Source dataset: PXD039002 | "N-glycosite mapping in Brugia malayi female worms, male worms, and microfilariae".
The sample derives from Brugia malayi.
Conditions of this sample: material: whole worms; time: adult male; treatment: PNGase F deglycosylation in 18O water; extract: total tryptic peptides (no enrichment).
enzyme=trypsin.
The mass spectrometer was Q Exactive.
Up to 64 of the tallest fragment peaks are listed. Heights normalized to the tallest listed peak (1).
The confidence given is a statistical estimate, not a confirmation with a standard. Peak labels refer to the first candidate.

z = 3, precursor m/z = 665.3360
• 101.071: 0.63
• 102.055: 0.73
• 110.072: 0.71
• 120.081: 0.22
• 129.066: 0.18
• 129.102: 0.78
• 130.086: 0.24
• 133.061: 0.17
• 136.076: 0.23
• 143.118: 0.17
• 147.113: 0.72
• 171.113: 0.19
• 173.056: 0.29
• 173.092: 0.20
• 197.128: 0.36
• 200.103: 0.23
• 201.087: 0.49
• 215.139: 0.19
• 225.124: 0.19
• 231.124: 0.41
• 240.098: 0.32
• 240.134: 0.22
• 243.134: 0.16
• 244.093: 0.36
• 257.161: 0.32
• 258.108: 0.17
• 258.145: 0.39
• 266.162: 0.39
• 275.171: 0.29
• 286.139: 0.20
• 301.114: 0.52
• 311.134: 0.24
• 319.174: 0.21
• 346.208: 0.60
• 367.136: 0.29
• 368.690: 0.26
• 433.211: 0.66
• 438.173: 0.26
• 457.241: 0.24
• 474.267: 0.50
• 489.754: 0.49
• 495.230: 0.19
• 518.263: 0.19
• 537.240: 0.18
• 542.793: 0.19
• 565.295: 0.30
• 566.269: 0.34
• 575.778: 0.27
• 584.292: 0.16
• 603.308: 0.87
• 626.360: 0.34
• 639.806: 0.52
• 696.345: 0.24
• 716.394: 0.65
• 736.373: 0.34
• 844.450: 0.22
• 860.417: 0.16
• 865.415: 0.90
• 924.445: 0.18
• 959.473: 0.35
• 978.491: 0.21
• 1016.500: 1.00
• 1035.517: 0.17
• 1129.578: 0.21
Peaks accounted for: y(1)+ +K = 147.113 | y(2)+ +Q = 275.171 | y(3)+ +A = 346.208 | y(4)+ +Q = 474.267 | y(5)+ +E = 603.308 | y(6)+ +I = 716.394 | y(7)+ +Q = 844.450 | y(8)+ +D = 959.473 | y(9)+ +G = 1016.500 | y(10)+ +L = 1129.578 | y(10)++ = 565.295 | b(2)+ +KH = 266.162 | b(4)+ +ND = 495.230 | b(5)+ +A = 566.269 | b(7)+ +VA = 736.373 | b(7)++ = 368.690 | b(8)+ +E = 865.415 | b(8)++ = 433.211 | b(9)+ +L = 978.491 | b(9)++ = 489.754 | b(10)+ +G = 1035.517 | b(10)++ = 518.263 | b(11)++ +D = 575.778 | b(12)++ +Q = 639.806 | b(13)++ +I = 696.345 | b(16)++ +EQA = 860.417 | b(17)++ +Q = 924.445 | y(1)-H2O+ = 129.102 | y(1)-NH3+ = 130.086 | y(2)-H2O+ = 257.161 | y(2)-NH3+ = 258.145 | y(4)-NH3+ = 457.241 | internal AV-CO = 143.118 | internal AV = 171.113 | internal GD = 173.056 | internal AE-CO = 173.092 | internal QA = 200.103 | internal AE = 201.087 | internal EL-CO = 215.139 | internal EL-H2O = 225.124 | internal EQ-H2O = 240.098 | internal EL = 243.134 | internal DQ = 244.093 | internal EQ = 258.108 | internal DAV = 286.139 | internal NDA = 301.114 | internal HND = 367.136 | internal HNDA = 438.173 | imm. Q = 101.071 | imm. E = 102.055 | imm. H = 110.072
Proposed sequence: KHNDAVAELGDQIEQAQK - 99%
Modified residues: none | Molecular formula: C83H136N26O31 | Monoisotopic mass: 1992.9865 Da | Mass error: -0.2 ppm | Explained intensity: 86% | Bond coverage: 14 of 17 | Precursor neutral mass: 1992.986 Da | Residues the ladder does not order: K1-H2, N3-D4, V6-A7